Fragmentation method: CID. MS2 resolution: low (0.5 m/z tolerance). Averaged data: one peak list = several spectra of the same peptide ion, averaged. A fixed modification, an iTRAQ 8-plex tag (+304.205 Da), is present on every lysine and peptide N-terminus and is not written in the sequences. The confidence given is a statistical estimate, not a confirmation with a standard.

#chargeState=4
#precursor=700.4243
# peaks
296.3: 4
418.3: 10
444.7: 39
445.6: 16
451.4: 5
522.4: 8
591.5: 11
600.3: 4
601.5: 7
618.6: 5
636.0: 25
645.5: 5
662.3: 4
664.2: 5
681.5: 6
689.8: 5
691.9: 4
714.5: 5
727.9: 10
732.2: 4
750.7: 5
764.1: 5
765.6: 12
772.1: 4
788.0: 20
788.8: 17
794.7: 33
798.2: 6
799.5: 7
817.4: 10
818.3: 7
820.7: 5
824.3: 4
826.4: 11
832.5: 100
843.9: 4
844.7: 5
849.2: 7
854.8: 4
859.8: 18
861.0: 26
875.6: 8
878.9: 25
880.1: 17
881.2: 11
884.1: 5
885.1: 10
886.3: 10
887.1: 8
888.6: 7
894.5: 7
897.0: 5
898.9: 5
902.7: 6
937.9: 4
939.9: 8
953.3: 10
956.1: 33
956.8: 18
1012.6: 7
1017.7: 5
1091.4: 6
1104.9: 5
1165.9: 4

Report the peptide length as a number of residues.
The peptide is 19 residues long.

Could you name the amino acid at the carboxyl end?
The residue is arginine (R).

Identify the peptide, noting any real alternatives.
#1 LSIFETGIKVVDLLAPYRR	99%

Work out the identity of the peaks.
y4	591.5
y7	888.6
y7²⁺	444.7
y11²⁺	817.4
y13²⁺	902.7
y14²⁺	953.3
y14³⁺	636.0
y15²⁺	1017.7
y16²⁺	1091.4
y16³⁺	727.9
y18³⁺	794.7
b1	418.3
b3	618.6
b4	765.6
b5	894.5
b8	1165.9
b10²⁺	849.2
b12²⁺	956.1
b15²⁺	1104.9
y5-NH3	645.5

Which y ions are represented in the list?
y4, y7, y11, y13, y14, y15, y16 and y18.